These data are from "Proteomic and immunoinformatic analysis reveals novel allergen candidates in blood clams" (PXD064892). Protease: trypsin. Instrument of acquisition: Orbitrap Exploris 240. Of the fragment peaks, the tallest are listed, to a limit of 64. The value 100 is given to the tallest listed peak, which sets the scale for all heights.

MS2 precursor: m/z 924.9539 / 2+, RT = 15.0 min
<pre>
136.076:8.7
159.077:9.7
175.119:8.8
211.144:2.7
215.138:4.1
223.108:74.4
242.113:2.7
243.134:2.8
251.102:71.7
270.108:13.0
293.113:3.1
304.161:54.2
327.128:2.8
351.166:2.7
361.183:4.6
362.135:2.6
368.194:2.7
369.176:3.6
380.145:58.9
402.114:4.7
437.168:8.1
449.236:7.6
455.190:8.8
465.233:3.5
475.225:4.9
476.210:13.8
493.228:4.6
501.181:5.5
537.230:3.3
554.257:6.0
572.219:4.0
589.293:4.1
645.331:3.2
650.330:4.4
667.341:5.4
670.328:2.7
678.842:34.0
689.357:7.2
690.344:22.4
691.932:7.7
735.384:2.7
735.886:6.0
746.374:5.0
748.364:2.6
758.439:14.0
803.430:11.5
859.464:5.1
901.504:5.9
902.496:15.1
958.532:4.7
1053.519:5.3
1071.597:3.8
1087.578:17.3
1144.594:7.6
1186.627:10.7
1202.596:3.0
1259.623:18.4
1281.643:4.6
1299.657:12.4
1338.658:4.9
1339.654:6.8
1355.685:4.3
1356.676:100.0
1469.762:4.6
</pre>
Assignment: SYELPD[+57.0215]GQVITIGDER (65%)
Observed mass: 1847.893 Da
Annotation: Imm-Y = 136.076, y1 = 175.119, int(LP) = 211.144, int(IT) = 215.138, a2 = 223.108, int(PD[+57.0215]-CO) = 242.113, int(EL) = 243.134, b2 = 251.102, int(PD[+57.0215]) = 270.108, int(YE) = 293.113, y2 = 304.161, int(PD[+57.0215]G) = 327.128, b3-H2O = 362.135, b3 = 380.145, int(PD[+57.0215]GQ) = 455.190, a4 = 465.233, y4 = 476.210, b4 = 493.228, int(PD[+57.0215]GQV) = 554.257, y5 = 589.293, int(PD[+57.0215]GQVI) = 667.341, y12-NH3++ = 670.328, y12++ = 678.842, y6 = 690.344, y13++ = 735.384, y7 = 803.430, y8 = 902.496, y10 = 1087.578, y11 = 1259.623, y12-H2O = 1338.658, y12-NH3 = 1339.654, b12-H2O = 1355.685, y12 = 1356.676, y13 = 1469.762